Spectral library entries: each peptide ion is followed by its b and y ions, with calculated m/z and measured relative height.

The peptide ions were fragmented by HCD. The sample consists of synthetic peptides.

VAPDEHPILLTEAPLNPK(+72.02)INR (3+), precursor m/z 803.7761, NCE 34
175.119 [100] = y1
171.113 [74] = b2
1386.726 [71] = b13
972.515 [70] = b9
1085.599 [53] = b10
1315.689 [50] = b12
289.162 [46] = y2
859.431 [25] = b8
1186.647 [23] = b11
486.761 [17] = b9^2+
1004.541 [13] = b18^2+

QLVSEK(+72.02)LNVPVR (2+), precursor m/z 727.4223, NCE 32
1113.626 [100] = y9
371.240 [82] = y3
242.150 [80] = b2
1212.695 [58] = y10
175.119 [54] = y1
897.552 [47] = y7
341.218 [45] = b3
697.436 [40] = y6
584.352 [38] = y5
470.309 [26] = y4
1026.594 [23] = y8
428.250 [21] = b4
557.317 [13] = y9^2+
449.279 [11] = y7^2+
513.801 [3] = y8^2+
1325.779 [3] = y11
274.187 [2] = y2
984.536 [2] = b8

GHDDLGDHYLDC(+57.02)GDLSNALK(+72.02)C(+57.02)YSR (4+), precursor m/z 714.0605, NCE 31
195.088 [100] = b2
175.119 [84] = y1
425.214 [78] = y3
262.151 [65] = y2
424.170 [46] = b8^2+
619.757 [41] = b11^2+
538.226 [32] = b5
425.142 [31] = b4
710.274 [30] = b7
310.115 [30] = b3
1123.480 [30] = b10
728.283 [25] = b13^2+
505.702 [22] = b9^2+
1010.396 [21] = b9
847.333 [19] = b8
562.244 [18] = b10^2+
1296.542 [16] = b22^2+
1238.507 [14] = b11
585.782 [12] = y9^2+
785.797 [8] = b14^2+
485.858 [8] = b13^3+
699.838 [8] = y11^2+
1455.559 [6] = b13
595.247 [6] = b6
808.364 [6] = y13^2+
1083.525 [5] = y8
810.367 [4] = y20^3+
524.200 [3] = b14^3+
615.282 [3] = y15^3+
1134.995 [2] = b20^2+
785.361 [2] = y5
842.339 [2] = b15^2+
1034.937 [1] = b19^2+
449.726 [1] = y6^2+
1272.560 [1] = y21^2+

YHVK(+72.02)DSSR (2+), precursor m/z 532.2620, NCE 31
301.130 [100] = b2
763.394 [63] = y6
175.119 [59] = y1
450.730 [49] = y7^2+
664.326 [26] = y5
400.198 [16] = b3
349.183 [15] = y3
464.210 [8] = y4
715.341 [5] = b5
900.453 [3] = y7
382.201 [3] = y6^2+
600.314 [1] = b4
262.151 [1] = y2
332.667 [1] = y5^2+
889.405 [1] = b7

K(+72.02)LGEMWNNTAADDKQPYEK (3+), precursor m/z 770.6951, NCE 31
536.271 [100] = y4
998.939 [60] = y17^2+
314.207 [48] = b2
1093.516 [33] = y9
1164.553 [27] = y10
371.229 [27] = b3
147.113 [25] = y1
276.155 [22] = y2
840.387 [19] = y14^2+
747.347 [19] = y13^2+
500.271 [17] = b4
664.330 [16] = y5
905.907 [16] = y15^2+
1022.479 [14] = y8
1265.601 [13] = y11
792.425 [13] = y6
907.452 [12] = y7
631.312 [12] = b5
547.262 [10] = y9^2+
1055.481 [10] = y18^2+
817.391 [9] = b6
439.219 [9] = y3
690.326 [7] = y12^2+
970.428 [6] = y16^2+
1045.477 [6] = b8
1379.644 [6] = y12
931.434 [5] = b7
454.230 [5] = y7^2+
1493.687 [5] = y13
633.304 [4] = y11^2+
573.766 [4] = b9^2+
396.716 [3] = y6^2+
523.242 [3] = b8^2+
887.907 [3] = b15^2+
511.743 [2] = y8^2+
1146.525 [2] = b9
702.317 [1] = b12^2+
823.878 [1] = b14^2+
582.780 [1] = y10^2+
1518.653 [1] = b13
409.199 [1] = b6^2+
1679.766 [1] = y14
316.160 [1] = b5^2+

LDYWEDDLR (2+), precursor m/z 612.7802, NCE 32
833.379 [100] = y6
647.299 [90] = y5
288.203 [87] = y2
229.118 [48] = b2
175.119 [44] = y1
996.442 [42] = y7
1111.469 [40] = y8
518.257 [39] = y4
403.230 [25] = y3
392.182 [12] = b3
417.193 [4] = y6^2+
498.725 [4] = y7^2+
578.261 [4] = b4
324.153 [2] = y5^2+
707.304 [2] = b5

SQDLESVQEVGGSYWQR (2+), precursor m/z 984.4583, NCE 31
853.395 [100] = y7
331.125 [99] = b3
1209.565 [66] = y10
1395.665 [47] = y12
216.098 [42] = b2
952.464 [41] = y8
1081.506 [41] = y9
175.119 [25] = y1
489.257 [24] = y3
444.209 [23] = b4
796.374 [23] = y6
1308.633 [19] = y11
1524.708 [18] = y13
303.178 [16] = y2
573.251 [14] = b5
739.352 [11] = y5
660.284 [10] = b6
652.320 [9] = y4
1752.819 [5] = y15
759.352 [5] = b7
1016.453 [4] = b9
887.411 [3] = b8
1637.792 [2] = y14
541.257 [1] = y9^2+
1115.521 [1] = b10
1172.543 [1] = b11